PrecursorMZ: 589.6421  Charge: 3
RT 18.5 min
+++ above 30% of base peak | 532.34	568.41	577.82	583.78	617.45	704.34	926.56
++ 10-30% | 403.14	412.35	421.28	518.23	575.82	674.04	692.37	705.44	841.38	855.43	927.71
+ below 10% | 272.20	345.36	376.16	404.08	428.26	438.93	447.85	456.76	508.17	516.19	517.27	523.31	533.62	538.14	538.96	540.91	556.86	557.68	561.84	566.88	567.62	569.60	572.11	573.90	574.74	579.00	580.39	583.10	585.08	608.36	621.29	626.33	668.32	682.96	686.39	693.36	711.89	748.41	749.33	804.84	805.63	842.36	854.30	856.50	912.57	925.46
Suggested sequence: (tmt)-DYIAYAHSTIMPR
Conf.: almost certain, 99%
Lower-ranked matches: n/a
PTMs: a TMT 6/10/11-plex tag on the N-terminus
Backbone bonds with an ion: 11 of 12
Protein: DNA replication licensing factor MCM4 (MCM4, P33991)
Protein positions: 689-701
Protein's organism: Homo sapiens
Order not shown by the fragments: P12-R13
Annotation:
ion	m/z
y(2)	272.20
y(3)	403.14
y(4)	516.19
y(6)	704.34
y(7)	841.38
y(7)(2+)	421.28
y(8)(2+)	456.76
y(10)(2+)	573.90
y(12)(2+)	711.89
b(2)	508.17
b(3)	621.29
b(4)	692.37
b(5)	855.43
b(6)	926.56
b(7)(2+)	532.34
b(8)(2+)	575.82
b(9)(2+)	626.33
b(10)(2+)	682.96
b(11)(2+)	748.41
y(7)-H2O(2+)	412.35
b(10)-H2O(2+)	674.04
y(5) or b(9)-H2O(2+)	617.45
precursor-H2O(3+)	583.78
y(3) 13C	404.08
y(4) 13C	517.27
b(4) 13C	693.36
y(6) 13C	705.44
y(7) 13C	842.36
b(5) 13C	856.50
b(6) 13C	927.71

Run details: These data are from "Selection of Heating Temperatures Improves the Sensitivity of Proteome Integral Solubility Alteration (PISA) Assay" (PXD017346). The sample under study is from Homo sapiens. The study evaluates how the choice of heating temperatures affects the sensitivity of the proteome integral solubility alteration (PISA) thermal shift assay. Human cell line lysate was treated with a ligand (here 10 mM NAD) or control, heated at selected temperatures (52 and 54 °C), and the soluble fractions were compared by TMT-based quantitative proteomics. The protease used was trypsin. Which instrument and fragmentation? Orbitrap Fusion and CID. The fragment scans are low resolution (about ±0.5 m/z).